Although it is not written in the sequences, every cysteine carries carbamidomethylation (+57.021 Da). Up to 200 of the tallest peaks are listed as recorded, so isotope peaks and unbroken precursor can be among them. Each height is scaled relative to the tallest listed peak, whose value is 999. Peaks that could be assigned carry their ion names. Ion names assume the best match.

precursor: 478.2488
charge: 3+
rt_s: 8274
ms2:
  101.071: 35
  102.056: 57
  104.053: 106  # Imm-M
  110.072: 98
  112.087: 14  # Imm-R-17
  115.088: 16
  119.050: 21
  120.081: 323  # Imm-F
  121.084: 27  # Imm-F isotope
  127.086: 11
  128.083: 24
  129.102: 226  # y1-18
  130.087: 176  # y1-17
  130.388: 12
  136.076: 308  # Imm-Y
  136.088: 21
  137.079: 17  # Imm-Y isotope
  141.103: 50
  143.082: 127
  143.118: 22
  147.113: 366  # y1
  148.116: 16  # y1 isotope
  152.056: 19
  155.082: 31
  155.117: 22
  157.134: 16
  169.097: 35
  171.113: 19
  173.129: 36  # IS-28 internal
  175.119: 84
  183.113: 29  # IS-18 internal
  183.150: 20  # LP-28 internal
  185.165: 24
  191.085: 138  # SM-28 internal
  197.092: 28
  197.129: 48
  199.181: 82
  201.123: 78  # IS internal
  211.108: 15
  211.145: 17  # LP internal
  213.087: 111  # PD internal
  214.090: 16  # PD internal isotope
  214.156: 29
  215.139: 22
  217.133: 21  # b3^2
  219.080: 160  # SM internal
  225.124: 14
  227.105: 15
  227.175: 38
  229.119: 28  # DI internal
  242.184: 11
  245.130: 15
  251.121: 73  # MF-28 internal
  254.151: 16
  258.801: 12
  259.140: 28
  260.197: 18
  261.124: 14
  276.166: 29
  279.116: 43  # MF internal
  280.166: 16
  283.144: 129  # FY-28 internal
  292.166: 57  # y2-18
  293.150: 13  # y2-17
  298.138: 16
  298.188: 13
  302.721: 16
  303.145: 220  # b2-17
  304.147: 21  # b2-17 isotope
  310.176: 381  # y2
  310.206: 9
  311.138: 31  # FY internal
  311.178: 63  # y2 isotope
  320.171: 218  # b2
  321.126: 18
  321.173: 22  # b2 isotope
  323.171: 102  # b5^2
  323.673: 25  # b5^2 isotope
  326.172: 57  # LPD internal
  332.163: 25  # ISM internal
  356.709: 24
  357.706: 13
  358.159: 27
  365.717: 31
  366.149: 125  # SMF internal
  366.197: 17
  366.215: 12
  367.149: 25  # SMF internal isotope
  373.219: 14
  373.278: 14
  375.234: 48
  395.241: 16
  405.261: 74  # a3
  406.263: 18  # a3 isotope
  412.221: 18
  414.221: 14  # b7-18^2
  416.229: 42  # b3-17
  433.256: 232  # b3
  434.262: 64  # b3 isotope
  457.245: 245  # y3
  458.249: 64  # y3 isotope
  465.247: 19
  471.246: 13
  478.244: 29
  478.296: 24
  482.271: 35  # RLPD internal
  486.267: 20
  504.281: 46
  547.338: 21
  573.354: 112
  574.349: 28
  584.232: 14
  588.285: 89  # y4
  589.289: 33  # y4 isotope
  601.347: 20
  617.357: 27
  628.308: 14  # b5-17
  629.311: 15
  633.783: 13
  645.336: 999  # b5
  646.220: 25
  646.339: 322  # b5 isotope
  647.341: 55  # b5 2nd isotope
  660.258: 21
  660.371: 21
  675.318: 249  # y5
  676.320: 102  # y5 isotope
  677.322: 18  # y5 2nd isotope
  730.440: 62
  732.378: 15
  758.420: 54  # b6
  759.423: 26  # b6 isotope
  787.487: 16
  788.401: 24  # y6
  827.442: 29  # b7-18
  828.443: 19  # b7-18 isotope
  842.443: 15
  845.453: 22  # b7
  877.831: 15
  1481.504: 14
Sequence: YRLPDISMFYK
Estimated confidence: 99%
PTMs: none | Share of listed intensity explained: 76% | From protein: NADH dehydrogenase [ubiquinone] 1 alpha subcomplex subunit 10, mitochondrial (nuo-4, Q21233) | Protein positions: 129-139 | Taxon: Caenorhabditis elegans | Precursor neutral mass: 1431.725 Da | Residues the ladder does not order: Y1-R2, P4-D5

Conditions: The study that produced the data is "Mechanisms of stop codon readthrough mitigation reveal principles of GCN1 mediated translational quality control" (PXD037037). Species listed for the study: Caenorhabditis elegans and Homo sapiens. enzyme=trypsin. Instrument: Q Exactive HF (fragmentation by HCD).